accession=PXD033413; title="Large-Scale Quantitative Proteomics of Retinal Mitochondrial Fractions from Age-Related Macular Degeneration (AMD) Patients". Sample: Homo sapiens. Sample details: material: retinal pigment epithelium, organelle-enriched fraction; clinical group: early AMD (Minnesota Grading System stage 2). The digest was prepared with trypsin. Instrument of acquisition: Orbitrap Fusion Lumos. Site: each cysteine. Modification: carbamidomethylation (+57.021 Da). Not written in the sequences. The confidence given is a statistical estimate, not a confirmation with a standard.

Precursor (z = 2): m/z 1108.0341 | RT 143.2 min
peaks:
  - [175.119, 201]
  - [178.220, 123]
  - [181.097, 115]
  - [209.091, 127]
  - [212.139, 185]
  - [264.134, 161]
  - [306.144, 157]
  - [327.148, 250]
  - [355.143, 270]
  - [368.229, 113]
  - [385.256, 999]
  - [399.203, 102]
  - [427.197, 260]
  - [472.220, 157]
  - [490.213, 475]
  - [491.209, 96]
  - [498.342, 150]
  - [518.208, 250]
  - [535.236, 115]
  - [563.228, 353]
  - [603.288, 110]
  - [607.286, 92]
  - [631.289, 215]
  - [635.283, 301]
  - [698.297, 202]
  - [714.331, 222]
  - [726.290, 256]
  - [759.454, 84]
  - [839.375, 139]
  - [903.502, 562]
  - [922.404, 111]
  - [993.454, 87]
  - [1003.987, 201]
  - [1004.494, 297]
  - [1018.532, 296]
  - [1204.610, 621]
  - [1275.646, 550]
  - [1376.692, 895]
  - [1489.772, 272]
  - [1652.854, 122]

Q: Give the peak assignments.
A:
- y1, 175.119
- y3, 385.256
- y4, 498.342
- y6, 759.454
- y8, 903.502
- y9, 1018.532
- y10, 1204.610
- y11, 1275.646
- y12, 1376.692
- y13, 1489.772
- y14, 1652.854
- y17^2, 1003.987
- b2, 209.091
- b3, 306.144
- b5, 563.228
- b6, 726.290
- b7, 839.375
- y3-NH3, 368.229
- b8-H2O, 922.404
- b9-H2O, 993.454
- a2, 181.097
- a5, 535.236
- a6, 698.297
- internal-PPC, 355.143
- internal-PPCY, 518.208
- internal-PPCYL, 631.289
- internal-PCYLT, 635.283
- y17^2 iso1, 1004.494

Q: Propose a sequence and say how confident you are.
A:
  [-17.0265]-QPPPCYLTAWDGSNFLPLR, confident, 99%

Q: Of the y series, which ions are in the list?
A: y1, y3, y4, y6, y8, y9, y10, y11, y12, y13, y14 and y17.

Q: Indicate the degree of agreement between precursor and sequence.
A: The calculated value is m/z 1108.0357, and the resulting error is -1.4 ppm.

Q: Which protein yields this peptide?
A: Guanine nucleotide-exchange factor SEC12 (PREB, Q9HCU5), residues 276 to 294.